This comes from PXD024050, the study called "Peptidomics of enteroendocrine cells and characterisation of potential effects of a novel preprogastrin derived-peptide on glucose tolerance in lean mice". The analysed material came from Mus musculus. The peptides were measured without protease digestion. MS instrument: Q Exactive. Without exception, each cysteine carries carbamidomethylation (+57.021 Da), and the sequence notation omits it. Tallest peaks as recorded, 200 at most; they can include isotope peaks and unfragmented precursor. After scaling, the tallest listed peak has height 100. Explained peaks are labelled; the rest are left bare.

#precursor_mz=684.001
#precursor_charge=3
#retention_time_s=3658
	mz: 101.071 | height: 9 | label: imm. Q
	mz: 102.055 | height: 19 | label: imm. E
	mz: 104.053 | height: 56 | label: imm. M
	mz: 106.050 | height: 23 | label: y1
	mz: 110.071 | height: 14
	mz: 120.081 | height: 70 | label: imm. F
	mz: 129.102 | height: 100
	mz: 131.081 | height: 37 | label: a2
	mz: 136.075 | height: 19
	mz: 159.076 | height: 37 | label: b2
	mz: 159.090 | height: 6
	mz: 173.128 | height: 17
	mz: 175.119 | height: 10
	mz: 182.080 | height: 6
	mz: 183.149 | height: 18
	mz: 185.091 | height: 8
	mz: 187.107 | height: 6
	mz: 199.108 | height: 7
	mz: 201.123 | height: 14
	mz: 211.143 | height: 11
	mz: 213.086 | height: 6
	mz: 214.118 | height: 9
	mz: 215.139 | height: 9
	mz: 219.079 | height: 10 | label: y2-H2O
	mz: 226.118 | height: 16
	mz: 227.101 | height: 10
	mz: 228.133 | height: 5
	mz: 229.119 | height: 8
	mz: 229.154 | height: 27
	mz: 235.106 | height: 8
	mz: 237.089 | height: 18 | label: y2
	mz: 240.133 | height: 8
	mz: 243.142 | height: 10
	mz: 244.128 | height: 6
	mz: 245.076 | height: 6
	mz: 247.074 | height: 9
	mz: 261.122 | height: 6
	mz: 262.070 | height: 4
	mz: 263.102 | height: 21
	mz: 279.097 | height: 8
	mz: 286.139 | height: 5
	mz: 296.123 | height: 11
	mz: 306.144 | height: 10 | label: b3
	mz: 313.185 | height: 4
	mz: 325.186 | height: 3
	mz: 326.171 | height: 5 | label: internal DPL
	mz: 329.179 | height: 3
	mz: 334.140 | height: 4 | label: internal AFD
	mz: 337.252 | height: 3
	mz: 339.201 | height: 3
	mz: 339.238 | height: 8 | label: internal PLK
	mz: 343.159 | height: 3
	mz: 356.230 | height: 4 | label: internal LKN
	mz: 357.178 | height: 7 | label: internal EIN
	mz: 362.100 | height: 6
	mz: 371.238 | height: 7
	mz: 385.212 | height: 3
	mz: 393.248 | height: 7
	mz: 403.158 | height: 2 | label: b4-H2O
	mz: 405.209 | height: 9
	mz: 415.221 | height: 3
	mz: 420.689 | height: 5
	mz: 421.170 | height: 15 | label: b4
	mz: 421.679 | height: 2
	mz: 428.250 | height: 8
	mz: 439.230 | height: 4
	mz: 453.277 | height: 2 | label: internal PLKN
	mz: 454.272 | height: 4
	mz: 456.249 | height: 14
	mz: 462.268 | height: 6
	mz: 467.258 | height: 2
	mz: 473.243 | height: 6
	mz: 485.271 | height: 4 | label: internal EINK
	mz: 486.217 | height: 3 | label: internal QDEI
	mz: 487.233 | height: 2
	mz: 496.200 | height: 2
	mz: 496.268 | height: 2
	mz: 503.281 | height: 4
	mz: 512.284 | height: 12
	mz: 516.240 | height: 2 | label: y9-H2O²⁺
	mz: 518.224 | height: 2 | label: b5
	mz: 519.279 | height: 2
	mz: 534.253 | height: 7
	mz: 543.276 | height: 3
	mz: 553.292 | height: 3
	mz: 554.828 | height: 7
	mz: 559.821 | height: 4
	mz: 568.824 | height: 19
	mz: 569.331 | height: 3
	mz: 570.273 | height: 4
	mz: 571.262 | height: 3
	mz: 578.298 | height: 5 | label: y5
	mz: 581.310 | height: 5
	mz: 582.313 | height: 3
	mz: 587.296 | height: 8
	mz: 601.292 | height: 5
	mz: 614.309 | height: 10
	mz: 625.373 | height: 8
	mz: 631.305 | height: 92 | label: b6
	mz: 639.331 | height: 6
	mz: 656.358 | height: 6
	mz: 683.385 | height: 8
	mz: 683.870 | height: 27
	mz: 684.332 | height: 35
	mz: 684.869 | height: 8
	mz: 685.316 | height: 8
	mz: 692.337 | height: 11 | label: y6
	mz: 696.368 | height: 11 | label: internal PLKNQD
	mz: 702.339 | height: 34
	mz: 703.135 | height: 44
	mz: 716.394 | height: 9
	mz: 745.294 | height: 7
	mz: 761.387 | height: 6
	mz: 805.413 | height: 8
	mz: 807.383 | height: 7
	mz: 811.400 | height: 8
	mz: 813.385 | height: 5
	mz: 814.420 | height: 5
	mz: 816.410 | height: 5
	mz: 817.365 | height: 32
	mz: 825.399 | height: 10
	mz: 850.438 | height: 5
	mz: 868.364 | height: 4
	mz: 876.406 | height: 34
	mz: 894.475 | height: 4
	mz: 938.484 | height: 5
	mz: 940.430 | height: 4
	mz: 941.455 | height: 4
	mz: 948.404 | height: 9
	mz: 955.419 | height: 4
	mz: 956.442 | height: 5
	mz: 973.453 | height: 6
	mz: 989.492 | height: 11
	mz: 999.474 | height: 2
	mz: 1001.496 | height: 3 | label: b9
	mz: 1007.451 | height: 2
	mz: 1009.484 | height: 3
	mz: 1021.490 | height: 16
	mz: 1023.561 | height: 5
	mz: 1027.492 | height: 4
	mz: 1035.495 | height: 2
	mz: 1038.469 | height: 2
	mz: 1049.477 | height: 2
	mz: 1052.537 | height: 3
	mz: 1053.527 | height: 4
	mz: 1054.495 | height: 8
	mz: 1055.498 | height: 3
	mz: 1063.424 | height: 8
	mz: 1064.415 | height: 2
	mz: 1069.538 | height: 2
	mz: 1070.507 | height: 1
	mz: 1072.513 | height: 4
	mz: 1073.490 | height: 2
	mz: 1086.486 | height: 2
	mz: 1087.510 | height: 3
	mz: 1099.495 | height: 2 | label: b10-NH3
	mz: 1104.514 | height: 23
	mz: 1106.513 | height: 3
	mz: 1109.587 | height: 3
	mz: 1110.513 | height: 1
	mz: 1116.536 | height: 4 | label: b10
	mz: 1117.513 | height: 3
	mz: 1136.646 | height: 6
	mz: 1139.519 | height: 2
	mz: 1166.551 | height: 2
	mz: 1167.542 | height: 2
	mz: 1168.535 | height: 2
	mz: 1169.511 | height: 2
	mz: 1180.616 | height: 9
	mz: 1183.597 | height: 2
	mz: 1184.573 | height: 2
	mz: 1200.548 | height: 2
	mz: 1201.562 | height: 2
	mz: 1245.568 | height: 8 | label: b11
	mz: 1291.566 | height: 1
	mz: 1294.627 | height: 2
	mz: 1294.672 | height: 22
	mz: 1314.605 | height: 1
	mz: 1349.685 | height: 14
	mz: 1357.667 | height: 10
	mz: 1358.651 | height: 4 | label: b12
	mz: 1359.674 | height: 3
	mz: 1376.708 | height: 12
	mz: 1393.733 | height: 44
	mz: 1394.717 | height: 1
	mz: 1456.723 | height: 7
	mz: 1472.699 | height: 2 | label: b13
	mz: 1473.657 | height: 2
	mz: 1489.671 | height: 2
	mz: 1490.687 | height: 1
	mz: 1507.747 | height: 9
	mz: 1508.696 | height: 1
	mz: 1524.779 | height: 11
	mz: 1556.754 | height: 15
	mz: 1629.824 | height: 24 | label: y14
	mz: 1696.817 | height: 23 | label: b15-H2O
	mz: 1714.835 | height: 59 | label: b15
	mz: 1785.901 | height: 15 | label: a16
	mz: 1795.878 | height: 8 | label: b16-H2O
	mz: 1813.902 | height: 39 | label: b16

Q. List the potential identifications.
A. SAFDPLKNQDEINKNVMS
Estimated confidence: almost certain